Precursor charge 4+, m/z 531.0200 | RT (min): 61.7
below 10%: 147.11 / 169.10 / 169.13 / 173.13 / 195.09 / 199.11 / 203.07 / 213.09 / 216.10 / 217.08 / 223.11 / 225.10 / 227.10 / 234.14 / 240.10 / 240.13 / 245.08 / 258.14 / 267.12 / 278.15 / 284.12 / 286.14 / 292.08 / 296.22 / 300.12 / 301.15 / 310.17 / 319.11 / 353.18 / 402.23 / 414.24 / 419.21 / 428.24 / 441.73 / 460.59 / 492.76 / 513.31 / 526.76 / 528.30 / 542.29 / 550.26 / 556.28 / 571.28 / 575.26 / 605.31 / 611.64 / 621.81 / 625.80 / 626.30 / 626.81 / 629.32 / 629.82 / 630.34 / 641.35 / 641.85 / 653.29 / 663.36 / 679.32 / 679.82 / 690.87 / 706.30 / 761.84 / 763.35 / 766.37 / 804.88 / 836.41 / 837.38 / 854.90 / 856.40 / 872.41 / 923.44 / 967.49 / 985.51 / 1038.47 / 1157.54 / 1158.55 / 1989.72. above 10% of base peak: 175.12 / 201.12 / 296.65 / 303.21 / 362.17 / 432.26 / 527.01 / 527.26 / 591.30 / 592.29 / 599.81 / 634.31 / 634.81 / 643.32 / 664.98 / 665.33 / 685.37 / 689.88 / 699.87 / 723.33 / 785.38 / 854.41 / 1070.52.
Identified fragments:
175.12 y1
303.21 y2
432.26 y3
592.29 y4
296.65 y4 2+
723.33 y5
362.17 y5 2+
836.41 y6
923.44 y7
1038.47 y8
804.88 y13 2+
854.41 y14 2+
664.98 y17 3+
301.15 b3
414.24 b4
513.31 b5
428.24 b8 2+
492.76 b9 2+
542.29 b10 2+
599.81 b11 2+
643.32 b12 2+
699.87 b13 2+
575.26 y4-NH3
706.30 y5-NH3
169.10 b2-NH3
284.12 b3-NH3
199.11 b4-NH3 2+
967.49 b9-NH3
591.30 b11-NH3 2+
634.31 b12-H2O 2+
634.81 b12-NH3 2+
690.87 b13-H2O 2+
526.76 p-NH3 4+
173.13 int SL-CO
201.12 int SL
203.07 int DS
217.08 int DE-CO
240.13 int EK-H2O
245.08 int DE
258.14 int EK
286.14 int GDI
292.08 int MC(+57.02)
527.01 p-NH3 4+ 13C
527.26 p-NH3 4+ 13C2
Match: KGDIVARDEVDSLMC(+57.02)EKR [probable]
Mods: carbamidomethylation on C15; Matched intensity: 69%; Backbone bonds with an ion: 14 of 17; Organism: Homo sapiens; Residues whose order the peaks leave open: G2-D3, A6-D8

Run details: Biological source: Homo sapiens. Sample conditions: material: cultured cells; fraction: HILIC fraction 13. The proteins underwent trypsin digestion. Fragmentation method: HCD.